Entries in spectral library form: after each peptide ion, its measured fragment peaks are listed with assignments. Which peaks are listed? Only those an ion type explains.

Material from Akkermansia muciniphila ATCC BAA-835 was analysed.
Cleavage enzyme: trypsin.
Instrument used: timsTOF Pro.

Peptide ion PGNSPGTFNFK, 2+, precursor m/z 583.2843
mz=269.123 int=2 (b3),
mz=328.162 int=3 (a4),
mz=338.146 int=1 (b4-18),
mz=339.131 int=2 (b4-17),
mz=356.156 int=11 (b4),
mz=453.210 int=1 (b5),
mz=510.234 int=2 (b6),
mz=534.765 int=1 (y10^2+),
mz=574.280 int=8 (prec-18^2+),
mz=713.364 int=2 (y6),
mz=758.344 int=4 (b8),
mz=793.389 int=1 (y7-17),
mz=810.410 int=16 (y7),
mz=897.448 int=7 (y8),
mz=1068.512 int=2 (y10),
mz=1165.560 int=100 (prec)
Match confidence: 0.99

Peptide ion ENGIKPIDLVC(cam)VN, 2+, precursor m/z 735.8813
mz=232.127 int=10 (y2),
mz=392.159 int=100 (y3),
mz=396.190 int=8 (b4-18),
mz=414.195 int=13 (b4),
mz=481.763 int=16 (b9-18^2+),
mz=491.225 int=15 (y4),
mz=542.298 int=7 (b5),
mz=604.311 int=10 (y5),
mz=611.816 int=8 (b11-17^2+),
mz=669.859 int=9 (b12^2+),
mz=701.327 int=9 (y6-18),
mz=752.425 int=27 (b7),
mz=849.442 int=12 (b8-18),
mz=867.451 int=17 (b8),
mz=980.535 int=91 (b9),
mz=1062.573 int=9 (b10-17),
mz=1079.607 int=65 (b10),
mz=1239.638 int=8 (b11),
mz=1240.651 int=8 (b11 isotope)
Match confidence: 0.99

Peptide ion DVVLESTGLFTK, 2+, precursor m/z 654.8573
mz=215.105 int=12 (b2),
mz=248.162 int=6 (y2),
mz=314.172 int=100 (b3),
mz=362.209 int=5 (LFT internal),
mz=395.228 int=17 (y3),
mz=427.256 int=9 (b4),
mz=489.261 int=4 (y9-18^2+),
mz=538.804 int=4 (y10-18^2+),
mz=547.801 int=20 (y10^2+),
mz=556.298 int=6 (b5),
mz=565.325 int=18 (y5),
mz=625.323 int=4 (b6-18),
mz=643.332 int=4 (b6),
mz=666.378 int=10 (y6),
mz=753.407 int=62 (y7),
mz=864.440 int=11 (y8-18),
mz=882.450 int=61 (y8),
mz=995.531 int=79 (y9),
mz=1094.612 int=11 (y10)
Match confidence: 0.99